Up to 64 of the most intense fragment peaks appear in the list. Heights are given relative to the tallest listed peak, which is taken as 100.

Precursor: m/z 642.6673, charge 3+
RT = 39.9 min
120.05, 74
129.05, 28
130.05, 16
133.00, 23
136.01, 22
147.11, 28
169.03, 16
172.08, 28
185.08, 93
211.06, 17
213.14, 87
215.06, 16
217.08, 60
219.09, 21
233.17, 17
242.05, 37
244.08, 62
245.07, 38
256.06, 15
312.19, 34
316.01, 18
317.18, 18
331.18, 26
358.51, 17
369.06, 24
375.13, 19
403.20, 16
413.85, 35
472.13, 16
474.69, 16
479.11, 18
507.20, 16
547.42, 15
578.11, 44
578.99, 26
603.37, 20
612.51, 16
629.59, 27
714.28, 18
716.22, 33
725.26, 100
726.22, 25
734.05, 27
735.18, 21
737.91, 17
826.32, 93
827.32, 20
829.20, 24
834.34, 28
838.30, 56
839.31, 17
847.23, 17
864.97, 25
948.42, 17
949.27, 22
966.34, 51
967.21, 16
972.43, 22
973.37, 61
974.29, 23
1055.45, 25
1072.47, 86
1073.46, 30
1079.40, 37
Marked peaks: 120.05 imm(F), 129.05 y1-H2O, 147.11 y1, 217.08 a2, 244.08 y2, 331.18 y3, 578.11 y5, 714.28 y12^2+, 716.22 b7-H2O, 725.26 y6, 726.22 y6 iso1, 838.30 y7, 839.31 y7 iso1, 847.23 b8, 966.34 y8, 967.21 y8 iso1, 1079.40 y9
Best candidate: MLSPAFSILQLFC(cam)SSPK
Certainty: very strong, 99%
Chemical formula: C88H140N20O24S2
Cleavages seen: 9 of 16
Precursor neutral mass: 1924.980 Da

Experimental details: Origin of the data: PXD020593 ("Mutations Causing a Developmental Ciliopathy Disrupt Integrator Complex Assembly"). Species listed for the study: Drosophila melanogaster and Homo sapiens. The study identifies INTS13 germline variants in families with an oral-facial-digital ciliopathy and tests how they affect Integrator complex assembly. These runs are affinity pull-downs from nuclear extracts of S2 cells expressing tagged wild-type INTS13, the two patient-derived INTS13 variants, or INTS15, compared with control pull-downs, to identify co-purifying Integrator subunits. Recorded for this sample: strain: S2. Enzymatic digestion was performed using trypsin. MS/MS acquired on Orbitrap Fusion. Fragment tolerance: 0.5 m/z.